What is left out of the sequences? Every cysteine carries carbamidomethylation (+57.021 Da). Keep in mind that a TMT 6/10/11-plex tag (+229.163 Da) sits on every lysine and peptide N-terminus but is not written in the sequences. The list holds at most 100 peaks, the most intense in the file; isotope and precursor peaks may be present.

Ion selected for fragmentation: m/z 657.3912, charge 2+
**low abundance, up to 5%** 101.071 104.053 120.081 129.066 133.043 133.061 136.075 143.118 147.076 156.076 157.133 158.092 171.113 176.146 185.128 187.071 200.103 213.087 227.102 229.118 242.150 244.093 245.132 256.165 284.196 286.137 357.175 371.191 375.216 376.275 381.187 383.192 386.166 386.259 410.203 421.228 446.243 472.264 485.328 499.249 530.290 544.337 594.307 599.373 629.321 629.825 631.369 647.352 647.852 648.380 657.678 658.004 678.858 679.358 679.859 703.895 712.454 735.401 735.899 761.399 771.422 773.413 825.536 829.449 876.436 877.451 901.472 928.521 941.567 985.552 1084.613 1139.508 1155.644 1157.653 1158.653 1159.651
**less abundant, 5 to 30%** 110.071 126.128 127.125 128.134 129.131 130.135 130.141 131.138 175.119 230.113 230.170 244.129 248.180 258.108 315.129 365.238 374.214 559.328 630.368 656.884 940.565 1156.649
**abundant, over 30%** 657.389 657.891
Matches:
1. GVVNILDAQR | near certain, 99%
Modified residues: only the fixed ones | Chemical formula: C54[13C]4H101N16[15N]O17 | Calculated monoisotopic mass: 1312.7666 Da | Error: +1.0 ppm | Intensity explained: 51% | Bond coverage: 7 of 9 | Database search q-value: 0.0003 | Order not shown by the fragments: G1-V2, A8-Q9
Peak identities:
imm. Q	101.071
reporter	126.128
reporter	127.125
reporter	128.134
reporter	129.131
reporter	130.135
reporter	130.141
reporter	131.138
y1-NH3	158.092
y1	175.119
cleaved tag	230.170
y3	374.214
y3 iso1	375.216
b2	386.259
b3	485.328
b4	599.373
prec-H2O 2+	648.380
prec 2+	657.389
prec 2+ iso1	657.891
b5	712.454
b6	825.536
y7	829.449
y8	928.521
b7	940.565
b7 iso1	941.567

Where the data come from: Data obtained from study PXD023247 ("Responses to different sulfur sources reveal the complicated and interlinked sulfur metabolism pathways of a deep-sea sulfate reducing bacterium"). In terms of species, the sample is from Oceanidesulfovibrio marinus. The sample: run type: fraction series; strain: CS1; material: cells. The peptides result from digestion with trypsin. Mass spectrometer: Q Exactive Plus. Fragmentation method: HCD.